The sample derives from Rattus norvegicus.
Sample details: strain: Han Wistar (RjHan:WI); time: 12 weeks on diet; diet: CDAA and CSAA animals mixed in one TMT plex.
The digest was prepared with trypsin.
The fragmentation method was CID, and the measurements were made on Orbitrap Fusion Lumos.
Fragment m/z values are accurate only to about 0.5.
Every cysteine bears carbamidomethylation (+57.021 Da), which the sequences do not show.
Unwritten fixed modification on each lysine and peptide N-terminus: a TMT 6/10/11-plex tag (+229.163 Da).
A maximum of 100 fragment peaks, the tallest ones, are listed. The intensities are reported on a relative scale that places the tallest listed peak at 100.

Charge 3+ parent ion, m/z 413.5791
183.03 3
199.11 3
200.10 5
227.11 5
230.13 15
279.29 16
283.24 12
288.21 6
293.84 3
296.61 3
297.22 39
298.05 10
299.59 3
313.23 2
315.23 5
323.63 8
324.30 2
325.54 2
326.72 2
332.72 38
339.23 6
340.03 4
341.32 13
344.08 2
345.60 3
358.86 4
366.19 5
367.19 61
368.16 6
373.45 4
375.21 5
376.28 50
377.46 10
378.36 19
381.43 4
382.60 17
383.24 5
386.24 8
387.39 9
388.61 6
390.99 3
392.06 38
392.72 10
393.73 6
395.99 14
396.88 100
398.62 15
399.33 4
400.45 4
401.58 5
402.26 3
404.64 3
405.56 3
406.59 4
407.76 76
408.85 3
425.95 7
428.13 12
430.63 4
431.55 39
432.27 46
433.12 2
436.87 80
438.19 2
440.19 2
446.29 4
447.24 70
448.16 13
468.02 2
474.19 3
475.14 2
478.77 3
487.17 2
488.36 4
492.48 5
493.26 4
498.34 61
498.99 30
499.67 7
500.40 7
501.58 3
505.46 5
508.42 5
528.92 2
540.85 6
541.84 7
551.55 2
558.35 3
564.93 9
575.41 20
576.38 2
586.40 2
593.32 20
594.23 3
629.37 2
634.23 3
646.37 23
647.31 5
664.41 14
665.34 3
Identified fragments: y1 +K 376.28 | y2 +A 447.24 | y3 +Q 575.41 | y4 +A 646.37 | y6^2+ +PE 436.87 | b1 +H 367.19 | b3 +PE 593.32 | b3^2+ 297.22 | b4 +A 664.41 | b4^2+ 332.72 | b5^2+ +Q 396.88 | b6^2+ +A 432.27 | y4^2+ or b4-H2O^2+ 323.63 | precursor-H2O^3+ 407.76 | b1 isotope 368.16 | y1 isotope 377.46 | y2 isotope 448.16 | y3 isotope 576.38 | b3 isotope 594.23 | y4 isotope 647.31 | b4 isotope 665.34
Proposed peptide: HPEAQAK
Confidence: 0.99
Mods: only the fixed ones | Calculated monoisotopic mass: 1237.7185 Da | Specificity: one end was not made by the enzyme | Residues whose order the peaks leave open: P2-E3